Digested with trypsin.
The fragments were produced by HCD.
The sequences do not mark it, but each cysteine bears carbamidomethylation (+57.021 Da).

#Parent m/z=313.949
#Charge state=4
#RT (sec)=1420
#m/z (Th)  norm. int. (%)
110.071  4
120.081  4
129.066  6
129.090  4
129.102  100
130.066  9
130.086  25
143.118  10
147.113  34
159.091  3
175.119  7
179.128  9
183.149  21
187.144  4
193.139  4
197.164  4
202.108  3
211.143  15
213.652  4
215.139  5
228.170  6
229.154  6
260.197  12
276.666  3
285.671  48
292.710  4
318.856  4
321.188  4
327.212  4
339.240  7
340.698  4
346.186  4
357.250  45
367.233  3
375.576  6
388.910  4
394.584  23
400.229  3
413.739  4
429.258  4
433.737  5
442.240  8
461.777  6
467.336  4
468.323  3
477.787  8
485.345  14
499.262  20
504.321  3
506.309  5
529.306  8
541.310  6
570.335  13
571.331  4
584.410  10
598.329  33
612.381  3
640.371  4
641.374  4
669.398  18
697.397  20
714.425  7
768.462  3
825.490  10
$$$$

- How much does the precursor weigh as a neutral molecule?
  By the relation M = (m/z − 1.00728) × 4, M is 1251.767 Da.

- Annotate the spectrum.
  * 147.113 = y(1) +K
* 260.197 = y(2) +L
* 357.250 = y(3) +P
* 179.128 = y(3) 2+
* 485.345 = y(4) +K
* 584.410 = y(5) +V
* 292.710 = y(5) 2+
* 375.576 = y(10) 3+
* 394.584 = y(11) 3+ +G
* 129.066 = b(2) +AG
* 129.102 = y(1)-H2O
* 130.086 = y(1)-NH3
* 339.240 = y(3)-H2O
* 467.336 = y(4)-H2O
* 468.323 = y(4)-NH3
* 327.212 = int(GIR)
* 442.240 = int(GIRD)

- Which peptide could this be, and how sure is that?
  {"AGIRDGVVKPLK": 0.99}

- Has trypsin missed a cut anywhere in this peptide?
  1: after R4.

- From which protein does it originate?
  Fatty acid synthase (Fasn, P19096, Mus musculus), residues 1809 to 1820.